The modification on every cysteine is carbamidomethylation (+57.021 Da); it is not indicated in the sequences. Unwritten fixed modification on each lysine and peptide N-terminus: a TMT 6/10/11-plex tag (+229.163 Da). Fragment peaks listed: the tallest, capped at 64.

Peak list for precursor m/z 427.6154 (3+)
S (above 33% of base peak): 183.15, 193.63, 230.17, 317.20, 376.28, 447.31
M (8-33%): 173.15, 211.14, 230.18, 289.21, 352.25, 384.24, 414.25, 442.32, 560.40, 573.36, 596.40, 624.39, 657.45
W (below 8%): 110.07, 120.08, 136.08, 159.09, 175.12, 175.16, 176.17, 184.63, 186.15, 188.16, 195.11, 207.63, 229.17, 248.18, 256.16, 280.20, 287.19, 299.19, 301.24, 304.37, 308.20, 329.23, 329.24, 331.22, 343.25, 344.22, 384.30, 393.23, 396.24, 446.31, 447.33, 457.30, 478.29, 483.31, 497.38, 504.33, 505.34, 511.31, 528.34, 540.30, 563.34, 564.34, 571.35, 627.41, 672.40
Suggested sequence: SPPIPLAK (confident, 99%)
Theoretical neutral mass: 1279.8270 Da
Mass error: -2.0 ppm
Matched intensity: 63%
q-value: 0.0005
From protein: Protein disulfide-isomerase A4 (PDIA4, P13667)
Position in protein: 227-234
Precursor neutral mass: 1279.824 Da
Order not fixed by the main ion series: none
Fragment annotation: 183.15 (PI-CO internal), 195.11 (PP internal), 211.14 (PI internal), 230.17 (whole tag), 289.21 (a1), 308.20 (PPI internal), 317.20 (b1), 329.23 (y4^2), 376.28 (y1), 396.24 (b2-H2O), 414.25 (b2), 447.31 (y2), 483.31 (a3), 511.31 (b3), 560.40 (y3), 596.40 (a4), 624.39 (b4), 657.45 (y4)

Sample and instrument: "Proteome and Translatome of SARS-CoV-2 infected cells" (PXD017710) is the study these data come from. Sample: Homo sapiens. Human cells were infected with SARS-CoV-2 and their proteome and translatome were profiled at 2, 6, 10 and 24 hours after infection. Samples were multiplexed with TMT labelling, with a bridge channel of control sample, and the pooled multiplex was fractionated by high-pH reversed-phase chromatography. Enzyme: trypsin. The peptide ions were fragmented by HCD; the mass spectrometer was Q Exactive HF.